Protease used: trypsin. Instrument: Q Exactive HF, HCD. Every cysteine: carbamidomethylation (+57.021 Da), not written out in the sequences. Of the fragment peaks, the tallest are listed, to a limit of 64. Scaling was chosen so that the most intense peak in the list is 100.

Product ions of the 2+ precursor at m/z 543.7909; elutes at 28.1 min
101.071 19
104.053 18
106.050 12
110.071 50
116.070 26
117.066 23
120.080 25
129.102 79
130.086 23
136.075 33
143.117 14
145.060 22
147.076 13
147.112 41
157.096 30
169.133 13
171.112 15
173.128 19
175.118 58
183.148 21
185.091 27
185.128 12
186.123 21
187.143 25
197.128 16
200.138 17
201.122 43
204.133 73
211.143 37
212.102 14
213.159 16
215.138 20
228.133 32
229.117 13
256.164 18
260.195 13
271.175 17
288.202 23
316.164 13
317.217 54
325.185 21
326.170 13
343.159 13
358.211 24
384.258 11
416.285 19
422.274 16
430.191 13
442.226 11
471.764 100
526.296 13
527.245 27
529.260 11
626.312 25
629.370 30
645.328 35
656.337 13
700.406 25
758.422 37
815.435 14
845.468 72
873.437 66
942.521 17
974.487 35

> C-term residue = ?
Lysine, K.

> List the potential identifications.
GSPSDNLVIGK (99%)

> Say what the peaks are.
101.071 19 ?
104.053 18 ?
106.050 12 ?
110.071 50 ?
116.070 26 ?
117.066 23 a2+
120.080 25 ?
129.102 79 y1-H2O+
130.086 23 y1-NH3+
136.075 33 ?
143.117 14 ?
145.060 22 b2+
147.076 13 ?
147.112 41 y1+
157.096 30 ?
169.133 13 ?
171.112 15 ?
173.128 19 ?
175.118 58 ?
183.148 21 ?
185.091 27 ?
185.128 12 ?
186.123 21 y2-H2O+
187.143 25 ?
197.128 16 ?
200.138 17 ?
201.122 43 ?
204.133 73 y2+
211.143 37 ?
212.102 14 ?
213.159 16 ?
215.138 20 ?
228.133 32 ?
229.117 13 ?
256.164 18 ?
260.195 13 ?
271.175 17 ?
288.202 23 ?
316.164 13 ?
317.217 54 y3+
325.185 21 ?
326.170 13 ?
343.159 13 int(DNL)
358.211 24 ?
384.258 11 ?
416.285 19 y4+
422.274 16 ?
430.191 13 int(SDNL)
442.226 11 int(DNLV)
471.764 100 y9++
526.296 13 ?
527.245 27 int(PSDNL)
529.260 11 ?
626.312 25 int(PSDNLV)
629.370 30 ?
645.328 35 ?
656.337 13 ?
700.406 25 ?
758.422 37 ?
815.435 14 ?
845.468 72 y8+
873.437 66 ?
942.521 17 y9+
974.487 35 ?